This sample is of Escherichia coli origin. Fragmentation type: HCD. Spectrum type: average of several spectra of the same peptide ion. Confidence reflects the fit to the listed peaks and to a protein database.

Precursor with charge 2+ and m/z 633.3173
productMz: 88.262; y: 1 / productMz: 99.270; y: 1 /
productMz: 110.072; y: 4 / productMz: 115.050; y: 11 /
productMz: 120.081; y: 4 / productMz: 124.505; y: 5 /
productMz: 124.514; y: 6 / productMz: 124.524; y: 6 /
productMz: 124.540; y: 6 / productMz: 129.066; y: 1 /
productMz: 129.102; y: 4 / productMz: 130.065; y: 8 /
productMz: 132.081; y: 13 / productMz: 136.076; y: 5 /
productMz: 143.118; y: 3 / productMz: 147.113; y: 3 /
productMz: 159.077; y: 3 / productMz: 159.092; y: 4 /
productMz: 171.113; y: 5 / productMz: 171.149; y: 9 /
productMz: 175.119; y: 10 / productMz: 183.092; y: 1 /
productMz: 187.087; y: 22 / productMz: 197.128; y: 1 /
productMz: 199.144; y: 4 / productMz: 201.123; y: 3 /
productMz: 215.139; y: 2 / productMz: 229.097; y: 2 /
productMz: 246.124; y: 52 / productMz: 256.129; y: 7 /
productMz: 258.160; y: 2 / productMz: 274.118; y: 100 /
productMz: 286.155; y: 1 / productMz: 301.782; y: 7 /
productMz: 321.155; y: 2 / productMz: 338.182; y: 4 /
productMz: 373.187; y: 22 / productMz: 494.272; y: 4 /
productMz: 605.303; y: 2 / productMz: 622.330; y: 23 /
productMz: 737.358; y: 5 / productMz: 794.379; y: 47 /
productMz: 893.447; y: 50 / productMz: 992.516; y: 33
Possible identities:
  SWVVGDQGVYR: 0.99
Modifications: none; Formula: C57H84N16O17; Theoretical neutral mass: 1264.6200 Da; Matched intensity: 74%; Backbone bonds with an ion: 8 of 10; Order not shown by the fragments: S1-W2, G8-V9
Marked peaks:
136.076: Imm-Y
159.092: Imm-W
171.149: int. VV-CO
175.119: y1
199.144: int. VV
246.124: a2
258.160: int. WV-CO
274.118: b2
286.155: int. WV
321.155: y2-NH3
338.182: y2
373.187: b3
494.272: y4
605.303: y5-NH3
622.330: y5
737.358: y6
794.379: y7
893.447: y8
992.516: y9